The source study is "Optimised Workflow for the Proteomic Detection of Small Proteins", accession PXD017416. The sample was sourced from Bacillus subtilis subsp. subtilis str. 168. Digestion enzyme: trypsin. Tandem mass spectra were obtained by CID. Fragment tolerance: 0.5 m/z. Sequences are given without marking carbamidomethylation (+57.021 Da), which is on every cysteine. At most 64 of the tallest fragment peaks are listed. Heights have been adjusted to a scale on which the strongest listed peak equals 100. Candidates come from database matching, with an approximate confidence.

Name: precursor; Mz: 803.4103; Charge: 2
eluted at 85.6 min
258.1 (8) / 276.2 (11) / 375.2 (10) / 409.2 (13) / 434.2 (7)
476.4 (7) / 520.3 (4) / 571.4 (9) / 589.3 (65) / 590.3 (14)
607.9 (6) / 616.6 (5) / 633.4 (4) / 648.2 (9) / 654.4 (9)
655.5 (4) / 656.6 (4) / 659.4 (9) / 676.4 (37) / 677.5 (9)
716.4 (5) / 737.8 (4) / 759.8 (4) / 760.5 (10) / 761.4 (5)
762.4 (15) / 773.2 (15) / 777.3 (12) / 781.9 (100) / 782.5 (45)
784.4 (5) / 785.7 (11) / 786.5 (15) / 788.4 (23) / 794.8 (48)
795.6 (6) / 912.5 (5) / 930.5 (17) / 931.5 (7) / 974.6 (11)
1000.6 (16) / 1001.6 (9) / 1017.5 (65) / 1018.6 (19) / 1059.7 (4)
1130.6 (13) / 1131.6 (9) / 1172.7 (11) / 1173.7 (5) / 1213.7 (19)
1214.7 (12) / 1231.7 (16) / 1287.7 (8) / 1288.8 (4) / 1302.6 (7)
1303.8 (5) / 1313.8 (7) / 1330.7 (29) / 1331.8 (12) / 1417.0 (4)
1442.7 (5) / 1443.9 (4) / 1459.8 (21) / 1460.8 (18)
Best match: [+43.0058]-AYRLEEPDLTVEK (prob. 0.85)
Theoretical neutral mass: 1604.8046 Da
Error: +0.9 ppm
Share of listed intensity explained: 63%
Bond coverage: 8 of 12
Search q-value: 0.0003
Protein: Phosphoenolpyruvate-protein phosphotransferase (ptsI, P08838)
Position in protein: 18-30
Organism: Bacillus subtilis
Neutral mass: 1604.806 Da
Order taken from the database: A1-R3, E6-D8
Peak annotations: y2-H2O 258.1 | y2 276.2 | y3 375.2 | b3 434.2 | y4 476.4 | y5-H2O 571.4 | y5 589.3 | y5 isotope 590.3 | b5-NH3 659.4 | b5 676.4 | b5 isotope 677.5 | y7-NH3 784.4 | b6-NH3 788.4 | p-H2O 2+ 794.8 | y8-H2O 912.5 | y8 930.5 | y8 isotope 931.5 | b8-NH3 1000.6 | b8-NH3 isotope 1001.6 | b8 1017.5 | b8 isotope 1018.6 | y9 1059.7 | b9 1130.6 | b9 isotope 1131.6 | y10 1172.7 | y10 isotope 1173.7 | b10-H2O 1213.7 | b10-H2O isotope 1214.7 | b10 1231.7 | a11 1302.6 | b11-NH3 1313.8 | b11 1330.7 | b11 isotope 1331.8 | b12-NH3 1442.7 | b12 1459.8 | b12 isotope 1460.8